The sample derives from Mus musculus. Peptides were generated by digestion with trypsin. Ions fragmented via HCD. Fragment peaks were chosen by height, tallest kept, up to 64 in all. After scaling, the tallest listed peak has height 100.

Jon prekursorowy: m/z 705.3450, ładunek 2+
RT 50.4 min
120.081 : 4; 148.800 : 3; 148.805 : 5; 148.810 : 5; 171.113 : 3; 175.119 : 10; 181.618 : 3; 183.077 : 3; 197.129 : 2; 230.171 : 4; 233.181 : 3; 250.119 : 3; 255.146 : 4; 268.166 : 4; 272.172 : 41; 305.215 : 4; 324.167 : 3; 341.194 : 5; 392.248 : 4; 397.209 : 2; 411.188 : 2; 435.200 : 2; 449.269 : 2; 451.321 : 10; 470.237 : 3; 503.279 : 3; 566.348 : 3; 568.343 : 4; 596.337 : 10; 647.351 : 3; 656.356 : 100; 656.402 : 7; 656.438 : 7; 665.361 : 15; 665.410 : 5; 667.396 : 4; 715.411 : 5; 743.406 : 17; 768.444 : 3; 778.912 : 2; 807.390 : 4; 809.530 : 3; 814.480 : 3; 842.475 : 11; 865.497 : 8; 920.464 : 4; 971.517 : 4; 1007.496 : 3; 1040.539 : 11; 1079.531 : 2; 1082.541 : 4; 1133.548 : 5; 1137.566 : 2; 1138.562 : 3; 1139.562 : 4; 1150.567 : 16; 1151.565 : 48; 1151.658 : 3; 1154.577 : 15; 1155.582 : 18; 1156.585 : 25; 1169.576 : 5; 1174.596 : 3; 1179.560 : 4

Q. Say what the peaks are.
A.
175.119  y1 +R
272.172  y2 +P
392.248  b1 +[+304.2071]-S
449.269  b2 +G
596.337  b3 +F
743.406  b4 +F
842.475  b5 +V
971.517  b6 +E
255.146  y2-NH3
341.194  y3-H3PO4
470.237  y4-H3PO4
920.464  y8-H3PO4
1040.539  b7-H3PO4
568.343  a3
715.411  a4
814.480  a5
656.356  prec-H3PO4++
120.081  Imm-F
305.215  intact tag

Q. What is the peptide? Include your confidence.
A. [+304.2071]-SGFFVES[+79.9663]PR - 0.99

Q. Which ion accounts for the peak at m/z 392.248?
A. The ion b1 gives the peak at m/z 392.248; it corresponds to the first residue (S), charge 1+.

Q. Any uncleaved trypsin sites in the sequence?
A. Count: 0.

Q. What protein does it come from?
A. Potassium voltage-gated channel subfamily B member 1 (Kcnb1, Q03717), residues 649 to 657.